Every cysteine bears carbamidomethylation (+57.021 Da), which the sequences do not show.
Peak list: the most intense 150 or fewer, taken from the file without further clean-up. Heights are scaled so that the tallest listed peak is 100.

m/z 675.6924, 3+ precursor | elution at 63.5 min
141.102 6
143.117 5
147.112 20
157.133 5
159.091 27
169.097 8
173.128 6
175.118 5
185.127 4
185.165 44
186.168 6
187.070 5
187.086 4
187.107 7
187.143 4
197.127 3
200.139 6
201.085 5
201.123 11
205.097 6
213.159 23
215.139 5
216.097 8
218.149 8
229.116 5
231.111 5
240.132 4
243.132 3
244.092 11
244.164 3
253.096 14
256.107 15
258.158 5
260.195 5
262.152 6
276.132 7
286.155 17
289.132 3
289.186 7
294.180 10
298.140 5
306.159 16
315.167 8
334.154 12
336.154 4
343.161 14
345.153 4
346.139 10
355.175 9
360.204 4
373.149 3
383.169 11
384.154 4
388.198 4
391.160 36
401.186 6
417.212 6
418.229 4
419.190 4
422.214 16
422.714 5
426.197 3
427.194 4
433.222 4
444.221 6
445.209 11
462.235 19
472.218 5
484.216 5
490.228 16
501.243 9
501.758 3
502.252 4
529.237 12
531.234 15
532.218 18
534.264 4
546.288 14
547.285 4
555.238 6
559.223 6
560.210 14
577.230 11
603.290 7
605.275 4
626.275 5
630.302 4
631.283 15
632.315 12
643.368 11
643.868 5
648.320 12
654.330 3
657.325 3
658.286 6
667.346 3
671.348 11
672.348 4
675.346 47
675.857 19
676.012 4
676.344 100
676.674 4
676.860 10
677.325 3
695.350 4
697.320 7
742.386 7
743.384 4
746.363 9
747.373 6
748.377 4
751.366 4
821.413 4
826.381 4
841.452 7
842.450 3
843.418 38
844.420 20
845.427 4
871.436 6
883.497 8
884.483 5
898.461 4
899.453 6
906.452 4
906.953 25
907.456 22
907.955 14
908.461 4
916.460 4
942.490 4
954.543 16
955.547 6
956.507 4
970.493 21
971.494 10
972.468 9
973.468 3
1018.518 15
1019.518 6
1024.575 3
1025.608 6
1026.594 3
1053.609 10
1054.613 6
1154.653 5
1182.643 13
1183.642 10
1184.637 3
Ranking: {"LVATGRLGDAVEPAEGAEAAK": "99%"}
Calculated mass: 2024.0538 Da; Mass error: +0.8 ppm; Share of listed intensity explained: 32%; Residues whose order the peaks leave open: L1-V2, T4-D9, A14-E15, G16-A17
Fragment annotation:
  147.112 y1+
  218.149 y2+
  289.186 y3+
  418.229 y4+
  546.288 y6+
  746.363 y8+
  843.418 y9+
  422.214 y9++
  972.468 y10+
  871.436 y18++
  906.953 y19++
  213.159 b2+
  883.497 b9+
  954.543 b10+
  1053.609 b11+
  1182.643 b12+
  200.139 y2-H2O+
  201.123 y2-NH3+
  657.325 y7-H2O+
  185.165 a2+
  1025.608 a11+
  1154.653 a12+
  244.092 internal-GDA
  298.140 internal-EPA
  343.161 internal-GDAV
  426.197 internal-PAEGA
  555.238 internal-PAEGAE
  186.168 a2+ 13C
  422.714 y9++ 13C
  844.420 y9+ 13C
  845.427 y9+ 13C2
  907.456 y19++ 13C
  907.955 y19++ 13C2
  908.461 y19++ 13C3
  955.547 b10+ 13C
  973.468 y10+ 13C
  1054.613 b11+ 13C
  1183.642 b12+ 13C
  1184.637 b12+ 13C2

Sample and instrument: Recorded for this sample: organism: Homo sapiens; material: dental calculus (archaeological). Peptides were generated by digestion with trypsin. Spectra from Q Exactive Plus, fragmentation method HCD.